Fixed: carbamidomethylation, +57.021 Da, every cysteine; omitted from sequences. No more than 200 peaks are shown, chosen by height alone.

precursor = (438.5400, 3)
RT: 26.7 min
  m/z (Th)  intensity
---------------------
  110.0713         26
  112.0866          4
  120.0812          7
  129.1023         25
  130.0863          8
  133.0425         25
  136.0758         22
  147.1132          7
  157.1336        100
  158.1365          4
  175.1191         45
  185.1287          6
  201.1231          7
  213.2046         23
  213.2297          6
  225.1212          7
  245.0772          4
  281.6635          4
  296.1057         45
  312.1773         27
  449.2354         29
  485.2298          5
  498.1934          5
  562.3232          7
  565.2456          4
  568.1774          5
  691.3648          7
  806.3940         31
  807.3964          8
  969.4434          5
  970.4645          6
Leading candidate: AICYDELHHR, probability 99%
Formula: C56H84N18O17S; Error: -0.1 ppm; Intensity explained: 72%; Bonds covered: 8 of 9; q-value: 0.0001; Observed mass: 1312.598 Da
Ion assignments: imm H (110.07); imm R-NH3 (112.09); imm C(cam) (133.04); imm Y (136.08); a2 (157.13); a2 iso1 (158.14); y1 (175.12); b2 (185.13); y3 2+ (225.12); int DE (245.08); y4 2+ (281.66); y2 (312.18); y3 (449.24); y7 2+ (485.23); y4 (562.32); y8 2+ (565.25); y5 (691.36); y6 (806.39); y6 iso1 (807.40); y7 (969.44)

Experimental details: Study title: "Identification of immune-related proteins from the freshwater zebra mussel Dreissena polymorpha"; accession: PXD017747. The sample analysed here came from Dreissena polymorpha. Enzyme used for proteolysis: trypsin. Acquired on Q Exactive HF.